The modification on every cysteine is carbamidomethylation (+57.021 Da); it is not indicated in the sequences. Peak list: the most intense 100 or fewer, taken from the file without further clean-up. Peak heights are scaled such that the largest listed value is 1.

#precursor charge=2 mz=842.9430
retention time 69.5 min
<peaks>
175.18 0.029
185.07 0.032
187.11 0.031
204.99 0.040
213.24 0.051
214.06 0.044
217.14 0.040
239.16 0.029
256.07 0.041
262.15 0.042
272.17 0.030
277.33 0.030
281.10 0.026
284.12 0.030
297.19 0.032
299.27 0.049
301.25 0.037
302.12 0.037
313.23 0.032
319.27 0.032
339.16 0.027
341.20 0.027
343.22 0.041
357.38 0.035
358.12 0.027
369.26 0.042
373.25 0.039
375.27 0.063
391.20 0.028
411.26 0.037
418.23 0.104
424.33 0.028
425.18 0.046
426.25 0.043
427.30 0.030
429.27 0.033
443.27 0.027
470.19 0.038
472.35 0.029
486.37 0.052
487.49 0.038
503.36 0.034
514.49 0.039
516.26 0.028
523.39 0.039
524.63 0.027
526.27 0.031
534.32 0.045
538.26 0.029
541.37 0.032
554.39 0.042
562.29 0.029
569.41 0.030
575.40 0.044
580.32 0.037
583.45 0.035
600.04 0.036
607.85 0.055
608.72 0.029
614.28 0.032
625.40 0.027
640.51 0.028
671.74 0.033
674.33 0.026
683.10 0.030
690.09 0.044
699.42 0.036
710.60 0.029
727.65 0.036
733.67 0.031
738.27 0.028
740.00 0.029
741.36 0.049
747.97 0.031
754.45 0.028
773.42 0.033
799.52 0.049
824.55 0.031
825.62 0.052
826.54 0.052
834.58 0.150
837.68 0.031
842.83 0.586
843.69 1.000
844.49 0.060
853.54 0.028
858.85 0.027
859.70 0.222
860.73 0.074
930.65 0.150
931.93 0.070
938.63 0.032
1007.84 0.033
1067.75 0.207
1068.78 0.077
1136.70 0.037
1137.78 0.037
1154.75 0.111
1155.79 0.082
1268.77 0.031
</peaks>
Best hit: FGVNLSHAGQVAELSR [secure]
PTMs: none; Theoretical neutral mass: 1683.8693 Da; Error: +1.3 ppm; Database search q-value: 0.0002; Source protein: Exopolyphosphatase (DR_A0185, Q9RYW9); Protein positions: 334-349; Stretches of unproven order: F1-N4, G9-Q10, A12-E13
Peak identities:
175.18,y1
187.11,b2-18
262.15,y2
357.38,y3-18
375.27,y3
418.23,b4
486.37,y4-18
503.36,a5
514.49,b5-17
575.40,y5
674.33,y6
826.54,b8
859.70,y8
860.73,y8 13C
930.65,y9
1067.75,y10
1068.78,y10 13C
1154.75,y11
1155.79,y11 13C

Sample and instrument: Enzyme: trypsin. The fragmentation method was HCD. MS2 resolution: low (0.5 m/z tolerance).